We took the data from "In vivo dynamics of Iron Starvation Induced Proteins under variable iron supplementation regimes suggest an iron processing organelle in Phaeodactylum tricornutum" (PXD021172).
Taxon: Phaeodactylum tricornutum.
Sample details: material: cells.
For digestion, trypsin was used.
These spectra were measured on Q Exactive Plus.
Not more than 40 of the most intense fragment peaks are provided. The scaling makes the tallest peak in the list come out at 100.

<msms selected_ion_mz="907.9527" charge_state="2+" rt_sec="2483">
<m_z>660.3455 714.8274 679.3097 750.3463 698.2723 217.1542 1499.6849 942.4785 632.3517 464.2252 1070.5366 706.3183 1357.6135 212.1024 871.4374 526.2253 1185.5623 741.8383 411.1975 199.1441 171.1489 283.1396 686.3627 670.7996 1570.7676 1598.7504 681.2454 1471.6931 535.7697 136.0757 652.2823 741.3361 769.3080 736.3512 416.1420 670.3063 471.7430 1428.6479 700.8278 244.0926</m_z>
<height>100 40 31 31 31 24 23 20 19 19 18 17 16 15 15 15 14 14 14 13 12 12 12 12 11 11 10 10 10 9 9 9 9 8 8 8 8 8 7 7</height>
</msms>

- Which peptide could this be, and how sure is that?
  SGYRPVPNAQDGDAAVVV
Confidence: near certain, 99%

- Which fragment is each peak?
  136.0757 immonium Y, 199.1441 y2-H2O, 212.1024 internal PN, 217.1542 y2, 244.0926 internal QD, 283.1396 internal PNA, 411.1975 internal PNAQ, 416.1420 internal QDGD, 464.2252 b4, 471.7430 b9(2+), 526.2253 internal PNAQD, 535.7697 b10(2+), 632.3517 a6, 660.3455 b6, 670.3063 b13-H2O(2+), 670.7996 b13-NH3(2+), 679.3097 b13(2+), 706.3183 b14-NH3(2+), 714.8274 b14(2+), 741.3361 b15-H2O(2+), 741.8383 b15-NH3(2+), 750.3463 b15(2+), 871.4374 b8, 942.4785 b9, 1070.5366 b10, 1185.5623 b11, 1357.6135 b13, 1428.6479 b14, 1471.6931 a15, 1499.6849 b15, 1570.7676 a16, 1598.7504 b16

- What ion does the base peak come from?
  Assignment for m/z 660.3455: b6, i.e. the first 6 residues (SGYRPV), charge 1+.

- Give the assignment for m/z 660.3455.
  m/z 660.3455 represents b6, namely the first 6 residues (SGYRPV), charge 1+.

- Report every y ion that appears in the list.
  y2.

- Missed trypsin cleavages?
  None present.